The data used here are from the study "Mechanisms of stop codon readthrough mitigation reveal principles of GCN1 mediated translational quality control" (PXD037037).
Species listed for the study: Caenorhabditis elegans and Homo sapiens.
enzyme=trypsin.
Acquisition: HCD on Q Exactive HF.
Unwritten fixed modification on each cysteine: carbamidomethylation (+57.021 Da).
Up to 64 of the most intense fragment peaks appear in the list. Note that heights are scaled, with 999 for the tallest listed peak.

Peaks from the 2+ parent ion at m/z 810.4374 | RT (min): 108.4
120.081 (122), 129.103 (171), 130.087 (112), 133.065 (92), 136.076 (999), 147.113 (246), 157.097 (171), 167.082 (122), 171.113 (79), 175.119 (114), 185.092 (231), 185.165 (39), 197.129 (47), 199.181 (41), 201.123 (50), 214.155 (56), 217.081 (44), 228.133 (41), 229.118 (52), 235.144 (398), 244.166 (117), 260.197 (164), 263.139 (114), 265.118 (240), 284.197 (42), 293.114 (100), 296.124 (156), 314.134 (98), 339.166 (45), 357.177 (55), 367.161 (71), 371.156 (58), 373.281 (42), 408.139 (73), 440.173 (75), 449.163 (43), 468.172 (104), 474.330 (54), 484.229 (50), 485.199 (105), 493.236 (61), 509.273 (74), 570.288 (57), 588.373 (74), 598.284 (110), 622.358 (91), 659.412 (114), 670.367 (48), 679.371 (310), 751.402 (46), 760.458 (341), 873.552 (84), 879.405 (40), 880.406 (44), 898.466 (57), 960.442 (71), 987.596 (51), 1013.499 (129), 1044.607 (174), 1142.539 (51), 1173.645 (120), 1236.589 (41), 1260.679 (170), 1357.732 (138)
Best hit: VYPSEGNITANTLLK
Chance of being right: 99%
Modified residues: none; Elemental formula: C72H118N18O24; Mass error: +2.2 ppm; Matched intensity: 67%; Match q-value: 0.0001; Protein's organism: Caenorhabditis elegans
Fragment ions: y1 at 147.113; y2 at 260.197; y3 at 373.281; y4 at 474.330; y5 at 588.373; y6 at 659.412; y7 at 760.458; y8 at 873.552; y9 at 987.596; y10 at 1044.607; y11 at 1173.645; y12 at 1260.679; y13 at 1357.732; y13++ at 679.371; b2 at 263.139; y1-H2O at 129.103; y1-NH3 at 130.087; y13-H2O++ at 670.367; a2 at 235.144; internal PS-CO at 157.097; internal PS-H2O at 167.082; internal PS at 185.092; internal SE at 217.081; internal NI at 228.133; internal PSE-H2O at 296.124; internal PSE at 314.134; internal PSEG at 371.156; internal PSEGN at 485.199; internal PSEGNI at 598.284; imm(Y) at 136.076